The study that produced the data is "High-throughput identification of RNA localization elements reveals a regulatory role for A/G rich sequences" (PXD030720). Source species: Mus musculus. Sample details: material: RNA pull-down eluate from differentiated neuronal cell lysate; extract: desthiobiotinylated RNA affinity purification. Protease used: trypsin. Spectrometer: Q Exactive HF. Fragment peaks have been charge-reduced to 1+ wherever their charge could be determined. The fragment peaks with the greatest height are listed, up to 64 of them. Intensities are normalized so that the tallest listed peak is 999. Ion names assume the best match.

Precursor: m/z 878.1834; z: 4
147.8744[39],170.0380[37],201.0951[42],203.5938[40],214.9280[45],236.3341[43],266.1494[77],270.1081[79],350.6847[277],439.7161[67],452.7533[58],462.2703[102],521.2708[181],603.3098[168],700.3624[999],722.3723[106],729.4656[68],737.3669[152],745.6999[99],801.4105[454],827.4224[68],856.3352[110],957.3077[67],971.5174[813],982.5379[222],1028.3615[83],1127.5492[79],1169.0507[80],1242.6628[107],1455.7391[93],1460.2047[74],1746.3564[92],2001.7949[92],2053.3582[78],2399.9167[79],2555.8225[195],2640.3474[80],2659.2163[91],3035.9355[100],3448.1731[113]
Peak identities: 603.31 is y5 | 700.36 is y6 | 350.68 is y6^2 | 801.41 is y7 | 971.52 is y9 | 1242.66 is y12 | 737.37 is b8 | 266.15 is internal PPA | 270.11 is internal PDG | 462.27 is internal PPAPV | 521.27 is internal PPGTPA
Top hit: GAM[+15.9949]PPAPVPPGTPAPPGPATMM[+15.9949]PDGTLGLTPPTTER, 30%; else GAM[+15.9949]PPAPVPPGTPAPPGPATM[+15.9949]MPDGTLGLTPPTTER, 30%
Positional isomers that this scan does not fully resolve.
Precursor neutral mass: 3508.704 Da